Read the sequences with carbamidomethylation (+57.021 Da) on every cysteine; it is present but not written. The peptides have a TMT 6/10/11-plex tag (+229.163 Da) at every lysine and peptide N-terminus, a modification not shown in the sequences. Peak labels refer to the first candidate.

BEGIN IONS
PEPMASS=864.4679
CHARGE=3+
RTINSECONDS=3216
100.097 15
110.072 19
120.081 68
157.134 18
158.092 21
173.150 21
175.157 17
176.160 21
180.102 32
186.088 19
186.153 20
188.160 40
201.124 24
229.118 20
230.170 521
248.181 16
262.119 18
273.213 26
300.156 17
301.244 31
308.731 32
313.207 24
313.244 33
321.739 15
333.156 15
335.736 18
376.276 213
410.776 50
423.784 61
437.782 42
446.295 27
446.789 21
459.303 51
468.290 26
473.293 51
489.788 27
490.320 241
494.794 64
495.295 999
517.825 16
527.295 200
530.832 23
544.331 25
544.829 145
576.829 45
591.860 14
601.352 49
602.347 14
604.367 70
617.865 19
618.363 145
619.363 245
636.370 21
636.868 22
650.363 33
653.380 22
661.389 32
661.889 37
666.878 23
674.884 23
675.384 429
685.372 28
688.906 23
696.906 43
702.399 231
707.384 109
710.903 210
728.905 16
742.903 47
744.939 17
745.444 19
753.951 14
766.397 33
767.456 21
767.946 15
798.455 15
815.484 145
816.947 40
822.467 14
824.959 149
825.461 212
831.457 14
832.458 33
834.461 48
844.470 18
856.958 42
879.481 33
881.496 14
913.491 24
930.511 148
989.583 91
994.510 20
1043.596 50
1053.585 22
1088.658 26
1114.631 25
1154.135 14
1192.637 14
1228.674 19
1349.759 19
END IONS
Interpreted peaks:
- 376.276: y1
- 490.320: y2
- 619.363: y3
- 766.397: y4
- 879.481: y5
- 994.510: y6
- 1053.585: b5
- 527.295: b5++
- 576.829: b6++
- 650.363: b7++
- 707.384: b8++
- 742.903: b9++
- 856.958: b11++
- 473.293: y2-NH3
- 601.352: y3-H2O
- 702.399: y4-CH4SO
- 815.484: y5-CH4SO
- 930.511: y6-CH4SO
- 1043.596: y7-CH4SO
- 1114.631: y8-CH4SO
- 1228.674: y9-CH4SO
- 989.583: b5-CH4SO
- 1088.658: b6-CH4SO
- 1349.759: b8-CH4SO
- 300.156: int(ALD)
- 333.156: int(FNA)
- 120.081: imm. F
- 230.170: whole tag
Candidate: M(+15.99)KGFDVFNALDLM(+15.99)ENK
Posterior probability: 0.99
Share of listed intensity explained: 41%
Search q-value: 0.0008
Species: Mus musculus
Observed mass: 2590.382 Da

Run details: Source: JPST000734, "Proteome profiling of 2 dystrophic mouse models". This one is from Mus musculus. Conditions of this sample: strain: C57BL/6 background; material: tibialis anterior muscle; health: mixed: healthy and Duchenne muscular dystrophy models; time: 16 weeks of age; multiplexed genotypes: wild type, mdx, mdx52 (3 mice each); fraction: IEF fraction 59. Enzyme: trypsin. Instrument = Q Exactive; fragmentation = HCD.